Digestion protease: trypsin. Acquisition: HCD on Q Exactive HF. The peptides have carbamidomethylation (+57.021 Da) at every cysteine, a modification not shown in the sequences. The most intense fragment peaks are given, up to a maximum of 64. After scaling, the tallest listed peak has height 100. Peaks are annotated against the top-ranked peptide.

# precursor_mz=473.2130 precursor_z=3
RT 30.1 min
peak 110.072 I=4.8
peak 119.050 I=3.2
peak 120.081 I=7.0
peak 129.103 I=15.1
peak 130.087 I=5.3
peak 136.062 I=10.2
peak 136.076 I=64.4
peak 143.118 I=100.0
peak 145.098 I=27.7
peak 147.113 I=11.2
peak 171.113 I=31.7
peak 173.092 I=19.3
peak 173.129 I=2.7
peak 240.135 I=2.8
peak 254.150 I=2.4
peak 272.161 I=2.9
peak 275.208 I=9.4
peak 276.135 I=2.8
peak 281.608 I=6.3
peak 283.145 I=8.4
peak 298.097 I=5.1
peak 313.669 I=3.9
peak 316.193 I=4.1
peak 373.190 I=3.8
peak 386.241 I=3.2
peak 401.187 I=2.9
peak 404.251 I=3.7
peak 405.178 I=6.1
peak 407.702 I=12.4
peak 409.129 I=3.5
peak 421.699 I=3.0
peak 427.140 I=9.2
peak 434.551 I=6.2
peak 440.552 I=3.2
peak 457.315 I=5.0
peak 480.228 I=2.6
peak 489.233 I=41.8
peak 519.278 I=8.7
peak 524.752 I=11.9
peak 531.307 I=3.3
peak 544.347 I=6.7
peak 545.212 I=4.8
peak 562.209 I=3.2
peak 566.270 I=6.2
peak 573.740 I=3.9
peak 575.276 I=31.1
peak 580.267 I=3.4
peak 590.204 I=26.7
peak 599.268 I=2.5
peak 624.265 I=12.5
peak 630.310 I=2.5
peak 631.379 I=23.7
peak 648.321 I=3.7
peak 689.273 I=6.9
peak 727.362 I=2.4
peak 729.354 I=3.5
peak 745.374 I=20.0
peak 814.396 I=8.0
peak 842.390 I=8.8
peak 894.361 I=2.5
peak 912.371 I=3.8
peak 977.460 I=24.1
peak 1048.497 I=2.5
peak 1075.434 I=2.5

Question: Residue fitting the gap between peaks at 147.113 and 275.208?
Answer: The gap is 128.095, which matches lysine (K), residue mass 128.095.

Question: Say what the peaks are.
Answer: a2 (143.12), Y immonium (136.08), y8-H3PO4^2 (489.23), b2 (171.11), int(TA-CO) (145.10), y8-H3PO4 (977.46), y6 (745.37), int(TA) (173.09), y1-H2O (129.10), y10^2 (624.27), y7-H3PO4^2 (407.70), y9-H3PO4^2 (524.75), y1 (147.11), y2 (275.21), y4 (519.28), y7-H3PO4 (814.40), y1-NH3 (130.09), y9^2 (573.74), y6^2 (373.19), y7 (912.37), y3 (404.25), y5 (648.32), y3-H2O (386.24), prec-H3PO4^3 (440.55), b3 (272.16), y7-H2O (894.36), int(PEDEK) (599.27), y5-H2O (630.31), y8 (1075.43), y9-H3PO4 (1048.50), y6-H2O (727.36), b3-H2O (254.15)

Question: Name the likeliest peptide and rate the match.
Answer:
1. AVTAYS[+79.9663]PEDEKK, 99%

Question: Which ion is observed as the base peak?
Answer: The m/z 143.118 peak is a2, meaning the first 2 residues (AV), charge 1+, minus CO.

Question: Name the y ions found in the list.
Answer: y1, y2, y3, y4, y5, y6, y7, y8, y9 and y10.

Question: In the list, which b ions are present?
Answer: b2 and b3.

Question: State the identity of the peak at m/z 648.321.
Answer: The peak at m/z 648.321 belongs to y5, i.e. the last 5 residues (EDEKK), charge 1+.